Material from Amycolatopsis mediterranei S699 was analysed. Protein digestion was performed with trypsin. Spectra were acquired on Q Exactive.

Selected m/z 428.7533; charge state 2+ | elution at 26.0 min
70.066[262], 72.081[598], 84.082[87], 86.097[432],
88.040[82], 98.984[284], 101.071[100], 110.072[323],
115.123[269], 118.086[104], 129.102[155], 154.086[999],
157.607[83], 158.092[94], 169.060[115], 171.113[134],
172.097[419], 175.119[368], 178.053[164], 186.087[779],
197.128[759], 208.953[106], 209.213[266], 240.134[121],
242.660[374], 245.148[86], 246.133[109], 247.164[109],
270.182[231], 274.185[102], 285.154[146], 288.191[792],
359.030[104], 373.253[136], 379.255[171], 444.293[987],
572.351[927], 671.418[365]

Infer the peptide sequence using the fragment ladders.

With m/z 428.7533 and charge 2+, the precursor has a neutral mass of 855.492 Da.

Here is the y series, read from the C-terminus and starting from water plus a proton (19.018):
y1 175.119: +156.101 = R
y2 274.185: +99.066 = V
y3 373.253: +99.068 = V
y4 444.293: +71.040 = A
y5 572.351: +128.058 = Q
y6 671.418: +99.067 = V
Last y ion to MH+: 185.08 = tentatively A + N, or G + Q, order unknown

b series read N-terminus first; origin at a proton (1.007):
b2 186.087: +185.080 = tentatively A + N, or G + Q, order unknown
b3 285.154: +99.067 = V

The steps fix {185.080}VQAVVR, where a mass stands for residues that they leave open.

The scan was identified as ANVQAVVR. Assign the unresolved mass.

- AN: calculated 185.080, observed 185.080
Its calculated mass is 855.493 Da, and the precursor gives 855.492.

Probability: 0.99
Interpreted peaks:
444.293 → y4
572.351 → y5
186.087 → b2
72.081 → V immonium
175.119 → y1
671.418 → y6
270.182 → int(AVV)
285.154 → b3
373.253 → y3
169.060 → b2-NH3
274.185 → y2
101.071 → Q immonium
158.092 → a2